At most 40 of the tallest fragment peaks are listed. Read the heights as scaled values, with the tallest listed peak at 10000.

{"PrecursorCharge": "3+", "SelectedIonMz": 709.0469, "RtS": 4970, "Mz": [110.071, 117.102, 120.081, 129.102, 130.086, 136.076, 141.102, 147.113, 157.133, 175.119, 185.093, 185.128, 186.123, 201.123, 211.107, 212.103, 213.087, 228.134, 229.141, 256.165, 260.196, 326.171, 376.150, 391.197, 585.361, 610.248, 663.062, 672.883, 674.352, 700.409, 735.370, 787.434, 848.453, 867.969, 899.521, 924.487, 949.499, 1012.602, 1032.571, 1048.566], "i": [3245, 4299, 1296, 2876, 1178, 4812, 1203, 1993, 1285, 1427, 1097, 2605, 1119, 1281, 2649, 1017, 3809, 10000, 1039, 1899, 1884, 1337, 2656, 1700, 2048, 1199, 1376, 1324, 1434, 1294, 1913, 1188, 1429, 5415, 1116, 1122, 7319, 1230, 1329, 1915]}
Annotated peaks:
147.113	y1
260.196	y2
585.361	y5
899.521	y7
1012.602	y8
867.969	y14^2
949.499	y15^2
228.134	b2
391.197	b3
129.102	y1-H2O
130.086	y1-NH3
211.107	b2-NH3
157.133	internal AI-CO
185.093	internal PD-CO
185.128	internal AI
213.087	internal PD
326.171	internal PID
376.150	internal YPD
610.248	internal PDYYA
136.076	immonium Y
Candidates, best first:
1) VQYPDYYAIIK(cam)EPIDLK, 0.30
2) VQYPDYYAIIKE(cam)PIDLK, 0.05
Same sequence; the site is what is uncertain.

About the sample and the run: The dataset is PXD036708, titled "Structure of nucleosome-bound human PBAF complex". The specimen is from Homo sapiens. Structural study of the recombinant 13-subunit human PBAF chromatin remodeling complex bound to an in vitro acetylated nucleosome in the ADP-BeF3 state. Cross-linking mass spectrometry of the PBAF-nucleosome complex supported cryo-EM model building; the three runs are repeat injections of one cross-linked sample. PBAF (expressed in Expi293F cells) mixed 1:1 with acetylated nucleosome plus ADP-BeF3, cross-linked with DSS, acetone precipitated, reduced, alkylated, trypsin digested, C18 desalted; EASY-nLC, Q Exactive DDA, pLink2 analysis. Conditions of this sample: strain: Expi293F; material: purified recombinant PBAF complex bound to acetylated nucleosome; treatment: DSS cross-linking with ADP-BeF3. The digestion used trypsin. Fragmentation: HCD; instrument: Q Exactive.